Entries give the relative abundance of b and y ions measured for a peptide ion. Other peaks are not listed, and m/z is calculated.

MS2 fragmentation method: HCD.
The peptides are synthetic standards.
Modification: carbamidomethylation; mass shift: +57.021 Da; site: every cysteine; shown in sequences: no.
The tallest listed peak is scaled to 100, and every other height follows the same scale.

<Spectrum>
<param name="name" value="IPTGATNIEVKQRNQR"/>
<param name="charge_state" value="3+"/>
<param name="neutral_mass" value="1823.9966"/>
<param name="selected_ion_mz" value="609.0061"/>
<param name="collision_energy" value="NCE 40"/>
<masses>175.119 211.144 303.178 312.192 415.241 417.220 464.775 529.297 573.322 585.839 642.860 693.384 701.380 728.903 757.413 807.937 829.475 856.464 928.544 1057.586</masses>
<heights>27 10 7 1 3 12 25 10 2 10 14 22 2 12 76 100 2 20 2 2</heights>
<ann>"y1+" "b2+" "y2+" "b3+" "y6++" "y3+" "y7++" "y8++" "y4+" "y9++" "y10++" "y11++" "y5+" "y12++" "y13++" "y14++" "y6+" "y15++" "y7+" "y8+"</ann>
</Spectrum>

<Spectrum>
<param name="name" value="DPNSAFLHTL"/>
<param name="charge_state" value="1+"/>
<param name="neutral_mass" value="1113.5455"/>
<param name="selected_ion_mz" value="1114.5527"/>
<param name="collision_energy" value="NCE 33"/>
<masses>213.087 233.150 327.130 370.208 414.162 483.293 485.199 630.361 632.267 701.398 745.352 788.430 882.410 902.473 983.458 999.526</masses>
<heights>5 6 8 96 19 22 52 25 100 8 62 11 43 4 22 48</heights>
<ann>"b2+" "y2+" "b3+" "y3+" "b4+" "y4+" "b5+" "y5+" "b6+" "y6+" "b7+" "y7+" "b8+" "y8+" "b9+" "y9+"</ann>
</Spectrum>

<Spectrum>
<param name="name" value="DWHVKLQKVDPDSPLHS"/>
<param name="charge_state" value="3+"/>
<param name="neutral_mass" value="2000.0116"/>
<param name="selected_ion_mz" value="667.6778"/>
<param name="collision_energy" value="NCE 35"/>
<masses>106.050 243.109 302.114 356.193 376.682 434.196 439.172 453.246 454.243 518.290 538.241 540.278 547.777 567.825 611.807 625.338 655.305 666.336 668.349 673.864 731.378 732.396 752.357 774.894 779.420 781.930 823.420 850.460 867.384 879.962 907.478 966.453 1035.573 1094.548 1134.642 1249.669</masses>
<heights>5 91 7 4 15 2 100 30 9 13 27 27 2 21 1 31 8 8 24 4 4 9 64 9 10 4 5 3 19 9 9 7 2 4 2 3</heights>
<ann>"y1+" "y2+" "b2+" "y3+" "y7++" "y8++" "b3+" "y4+" "b7++" "b8++" "b4+" "y5+" "y10++" "b9++" "y11++" "b10++" "y6+" "b5+" "y12++" "b11++" "b12++" "y13++" "y7+" "b13++" "b6+" "y14++" "b14++" "y15++" "y8+" "b15++" "b7+" "y9+" "b8+" "y10+" "b9+" "b10+"</ann>
</Spectrum>

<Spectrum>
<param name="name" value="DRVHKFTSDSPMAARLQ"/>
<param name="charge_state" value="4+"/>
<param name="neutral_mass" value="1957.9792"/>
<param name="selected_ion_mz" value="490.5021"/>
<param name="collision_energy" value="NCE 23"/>
<masses>147.076 260.160 279.672 391.860 393.718 416.262 424.211 437.234 467.891 484.582 486.257 487.299 491.570 508.263 543.770 558.336 567.283 587.286 604.977 635.812 689.376 701.333 736.851 786.429</masses>
<heights>5 2 8 8 22 6 42 1 3 2 6 31 4 3 3 75 5 100 4 3 13 22 3 2</heights>
<ann>"y1+" "y2+" "y5++" "b10+++" "y7++" "y3+" "b11+++" "y8++" "b12+++" "y13+++" "b8++" "y4+" "b13+++" "b4+" "b9++" "y5+" "b15+++" "b10++" "b16+++" "b11++" "y6+" "b12++" "b13++" "y7+"</ann>
</Spectrum>

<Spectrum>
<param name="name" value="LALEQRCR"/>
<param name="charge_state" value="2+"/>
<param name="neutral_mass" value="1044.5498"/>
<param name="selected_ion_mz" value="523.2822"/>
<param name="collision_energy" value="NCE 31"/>
<masses>175.119 185.128 298.213 310.158 335.150 374.680 427.255 431.222 466.740 491.251 619.309 711.415 748.352 861.436 871.445 932.473</masses>
<heights>34 59 12 100 19 6 5 25 32 6 8 13 8 7 13 2</heights>
<ann>"y1+" "b2+" "b3+" "y4++" "y2+" "y5++" "b4+" "y6++" "y7++" "y3+" "y4+" "b6+" "y5+" "y6+" "b7+" "y7+"</ann>
</Spectrum>

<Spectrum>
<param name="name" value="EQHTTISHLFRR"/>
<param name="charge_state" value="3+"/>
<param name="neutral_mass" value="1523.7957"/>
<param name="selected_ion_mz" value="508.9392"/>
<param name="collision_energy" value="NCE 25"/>
<masses>175.119 258.108 364.719 395.167 408.235 464.777 467.723 478.288 496.215 515.301 565.825 591.373 634.355 675.849 698.384</masses>
<heights>5 9 2 9 4 4 1 4 2 28 71 2 100 4 1</heights>
<ann>"y1+" "b2+" "y5++" "b3+" "y6++" "y7++" "b8++" "y3+" "b4+" "y8++" "y9++" "y4+" "y10++" "b11++" "y11++"</ann>
</Spectrum>